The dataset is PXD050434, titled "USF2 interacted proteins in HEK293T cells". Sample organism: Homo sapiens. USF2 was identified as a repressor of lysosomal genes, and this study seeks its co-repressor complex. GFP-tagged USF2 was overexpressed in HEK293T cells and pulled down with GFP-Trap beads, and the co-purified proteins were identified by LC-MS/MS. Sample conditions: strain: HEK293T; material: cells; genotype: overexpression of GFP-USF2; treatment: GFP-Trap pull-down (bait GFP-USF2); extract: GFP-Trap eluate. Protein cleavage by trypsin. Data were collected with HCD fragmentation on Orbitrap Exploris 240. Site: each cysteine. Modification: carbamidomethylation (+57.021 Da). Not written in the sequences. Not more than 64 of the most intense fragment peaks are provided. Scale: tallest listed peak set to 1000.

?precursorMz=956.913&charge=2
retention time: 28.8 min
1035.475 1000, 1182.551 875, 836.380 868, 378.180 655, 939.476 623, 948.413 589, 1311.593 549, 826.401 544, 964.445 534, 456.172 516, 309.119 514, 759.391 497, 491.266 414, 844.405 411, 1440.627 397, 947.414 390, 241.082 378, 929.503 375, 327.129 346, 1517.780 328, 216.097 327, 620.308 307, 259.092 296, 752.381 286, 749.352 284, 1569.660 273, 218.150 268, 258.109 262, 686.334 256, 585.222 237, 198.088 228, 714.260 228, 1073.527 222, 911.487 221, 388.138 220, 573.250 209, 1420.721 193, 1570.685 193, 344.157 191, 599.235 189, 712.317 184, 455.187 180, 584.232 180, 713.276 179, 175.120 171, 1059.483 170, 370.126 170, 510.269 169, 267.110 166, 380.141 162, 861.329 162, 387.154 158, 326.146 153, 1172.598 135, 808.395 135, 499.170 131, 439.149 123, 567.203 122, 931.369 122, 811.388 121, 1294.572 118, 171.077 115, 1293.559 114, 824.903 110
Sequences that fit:
  QSQEEEFAQSEELCAK (prob. 99%)
PTMs: only the fixed ones | Monoisotopic mass: 1911.8156 Da | Intensity explained: 62% | Backbone bonds with an ion: 13 of 15 | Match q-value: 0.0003 | Taxon: Homo sapiens | Order not shown by the fragments: Q1-S2, A15-K16
Marked peaks:
m/z 198.088: b2-18
m/z 216.097: b2
m/z 218.150: y2
m/z 241.082: int. EE-18
m/z 258.109: int. QE
m/z 259.092: int. EE
m/z 326.146: b3-18
m/z 327.129: b3-17
m/z 344.157: b3
m/z 378.180: y3
m/z 387.154: int. QEE
m/z 455.187: b4-18
m/z 456.172: b4-17
m/z 491.266: y4
m/z 584.232: b5-18
m/z 585.222: b5-17
m/z 620.308: y5
m/z 712.317: y12-17^2+
m/z 713.276: b6-18
m/z 714.260: b6-17
m/z 749.352: y6
m/z 836.380: y7
m/z 861.329: b7-17
m/z 931.369: b8-18
m/z 947.414: y8-17
m/z 948.413: prec-17^2+
m/z 964.445: y8
m/z 1035.475: y9
m/z 1182.551: y10
m/z 1293.559: y11-18
m/z 1294.572: y11-17
m/z 1311.593: y11
m/z 1440.627: y12
m/z 1569.660: y13